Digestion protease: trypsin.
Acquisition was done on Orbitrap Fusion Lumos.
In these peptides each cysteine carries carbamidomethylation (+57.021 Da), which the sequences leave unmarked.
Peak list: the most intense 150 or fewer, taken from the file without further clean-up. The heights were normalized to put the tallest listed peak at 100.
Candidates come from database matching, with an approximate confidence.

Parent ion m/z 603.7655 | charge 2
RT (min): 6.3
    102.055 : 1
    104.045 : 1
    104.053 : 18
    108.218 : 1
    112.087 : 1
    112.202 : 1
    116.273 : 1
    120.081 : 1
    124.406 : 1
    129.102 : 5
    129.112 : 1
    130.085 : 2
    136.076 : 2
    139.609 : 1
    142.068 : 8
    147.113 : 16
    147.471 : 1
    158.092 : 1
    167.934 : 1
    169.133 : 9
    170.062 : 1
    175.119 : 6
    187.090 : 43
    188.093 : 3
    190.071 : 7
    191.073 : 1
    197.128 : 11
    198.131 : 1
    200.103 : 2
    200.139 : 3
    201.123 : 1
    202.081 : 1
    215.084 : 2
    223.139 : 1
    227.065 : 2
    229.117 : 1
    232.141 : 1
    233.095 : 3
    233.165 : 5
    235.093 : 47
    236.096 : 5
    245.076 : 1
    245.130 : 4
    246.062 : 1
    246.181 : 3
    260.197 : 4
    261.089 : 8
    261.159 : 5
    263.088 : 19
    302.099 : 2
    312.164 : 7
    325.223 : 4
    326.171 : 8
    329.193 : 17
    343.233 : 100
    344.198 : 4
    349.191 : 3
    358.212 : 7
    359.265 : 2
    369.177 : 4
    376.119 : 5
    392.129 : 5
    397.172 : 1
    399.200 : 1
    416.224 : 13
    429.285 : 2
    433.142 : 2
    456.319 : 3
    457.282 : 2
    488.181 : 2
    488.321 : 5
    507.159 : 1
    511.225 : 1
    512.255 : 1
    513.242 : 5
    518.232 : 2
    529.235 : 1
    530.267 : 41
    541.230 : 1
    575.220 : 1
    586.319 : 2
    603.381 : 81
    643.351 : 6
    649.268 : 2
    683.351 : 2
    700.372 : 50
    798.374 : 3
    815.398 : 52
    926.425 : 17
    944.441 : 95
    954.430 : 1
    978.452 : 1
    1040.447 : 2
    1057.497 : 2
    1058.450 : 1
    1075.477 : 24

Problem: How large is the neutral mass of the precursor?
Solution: Take the m/z, subtract 1.00728, multiply what remains by 2, and you get 1205.516 Da.

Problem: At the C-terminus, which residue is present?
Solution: Arginine, written R.

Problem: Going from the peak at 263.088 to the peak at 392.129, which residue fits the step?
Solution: Between the peaks lies a gap of 129.041, matching glutamate (E), for which the residue mass is 129.043.

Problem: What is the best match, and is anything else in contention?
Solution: MMEDGINSPGR
Probability: 99%

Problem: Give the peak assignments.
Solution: 944.441 [y9+], 815.398 [y8+], 700.372 [y7+], 235.093 [a2+], 530.267 [y5+], 1075.477 [y10+], 263.088 [b2+], 104.053 [Imm-M], 329.193 [y3+], 926.425 [y9-H2O+], 416.224 [y4+], 261.089 [int(ME)], 312.164 [y3-NH3+], 643.351 [y6+], 175.119 [y1+], 513.242 [y5-NH3+], 236.096 [a2+ 13C], 376.119 [int(MED)], 392.129 [b3+], 233.095 [int(ME-CO)], 798.374 [y8-NH3+], 302.099 [int(EDG)], 683.351 [y7-NH3+], 1058.450 [y10-NH3+], 202.081 [int(NS)], 507.159 [b4+], 529.235 [y10-H2O++], 102.055 [Imm-E], 245.076 [b2-H2O+], 399.200 [y4-NH3+], 129.112 [Imm-R], 512.255 [y5-H2O+], 158.092 [y1-NH3+], 232.141 [y2+], 112.087 [Imm-R-NH3]

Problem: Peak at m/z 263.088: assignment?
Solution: The signal at m/z 263.088 is annotated b2+: the first 2 residues (MM), charge 1+.

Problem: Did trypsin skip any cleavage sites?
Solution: No missed cleavages.